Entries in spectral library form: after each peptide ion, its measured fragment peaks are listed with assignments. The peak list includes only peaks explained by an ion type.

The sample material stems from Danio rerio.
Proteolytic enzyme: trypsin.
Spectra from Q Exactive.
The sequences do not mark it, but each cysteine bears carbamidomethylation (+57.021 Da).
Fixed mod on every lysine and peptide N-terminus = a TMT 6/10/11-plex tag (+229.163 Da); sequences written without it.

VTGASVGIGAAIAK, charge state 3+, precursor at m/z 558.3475
143.118:14 [GI-CO internal] 171.113:4 [GI internal] 200.103:7 [GAA internal] 230.170:56 [tag ion] 244.130:4 [SVG internal] 329.239:22 [b1]
376.276:53 [y1] 430.287:5 [b2] 447.313:92 [y2] 560.398:42 [y3] 627.368:32 [b5-H2O] 631.435:17 [y4]
645.378:60 [b5] 702.472:5 [y5] 726.435:7 [b6-H2O] 744.445:8 [b6] 783.460:6 [b7-H2O] 801.467:100 [b7]
971.567:5 [b9]
How sure: high, 99%

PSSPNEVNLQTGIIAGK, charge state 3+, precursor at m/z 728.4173
212.104:14 [PN internal] 230.171:100 [tag ion] 376.276:49 [y1] 433.298:88 [y2] 501.288:74 [b3] 504.335:83 [y3]
617.419:71 [y4] 712.383:43 [b5] 841.425:76 [b6] 1054.541:45 [b8]
How sure: high, 99%